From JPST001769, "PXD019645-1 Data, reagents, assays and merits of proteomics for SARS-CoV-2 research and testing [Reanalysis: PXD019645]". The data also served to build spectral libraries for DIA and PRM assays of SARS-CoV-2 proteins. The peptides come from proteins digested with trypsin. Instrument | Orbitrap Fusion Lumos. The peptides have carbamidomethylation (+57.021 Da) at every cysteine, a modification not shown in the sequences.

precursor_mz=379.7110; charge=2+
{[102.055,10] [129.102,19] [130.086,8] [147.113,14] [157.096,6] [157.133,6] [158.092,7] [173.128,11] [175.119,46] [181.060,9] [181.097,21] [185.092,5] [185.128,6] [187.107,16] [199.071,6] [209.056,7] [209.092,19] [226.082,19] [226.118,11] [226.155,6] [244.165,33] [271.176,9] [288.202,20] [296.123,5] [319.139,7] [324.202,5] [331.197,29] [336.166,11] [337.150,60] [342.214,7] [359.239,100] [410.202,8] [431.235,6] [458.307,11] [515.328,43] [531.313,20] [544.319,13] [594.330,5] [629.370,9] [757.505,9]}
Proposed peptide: ENGVALR
Confidence: 99%
Other contenders: n/a
Formula: C31H55N11O11
Calculated monoisotopic mass: 757.4083 Da
Intensity explained: 48%
Bonds covered: 6 of 6
Neutral mass: 757.407 Da
Residues whose order the peaks leave open: none
Peaks accounted for:
{[102.055,10][a1] [129.102,19][GV-CO internal] [130.086,8][unassigned] [147.113,14][unassigned] [157.096,6][GV internal] [157.133,6][AL-CO internal] [158.092,7][y1-NH3] [173.128,11][unassigned] [175.119,46][y1] [181.060,9][unassigned] [181.097,21][unassigned] [185.092,5][unassigned] [185.128,6][AL internal] [187.107,16][unassigned] [199.071,6][unassigned] [209.056,7][unassigned] [209.092,19][unassigned] [226.082,19][b2-H2O] [226.118,11][unassigned] [226.155,6][unassigned] [244.165,33][unassigned] [271.176,9][y2-NH3] [288.202,20][y2] [296.123,5][unassigned] [319.139,7][unassigned] [324.202,5][unassigned] [331.197,29][unassigned] [336.166,11][unassigned] [337.150,60][unassigned] [342.214,7][y3-NH3] [359.239,100][y3] [410.202,8][unassigned] [431.235,6][unassigned] [458.307,11][y4] [515.328,43][y5] [531.313,20][unassigned] [544.319,13][unassigned] [594.330,5][unassigned] [629.370,9][y6] [757.505,9][unassigned]}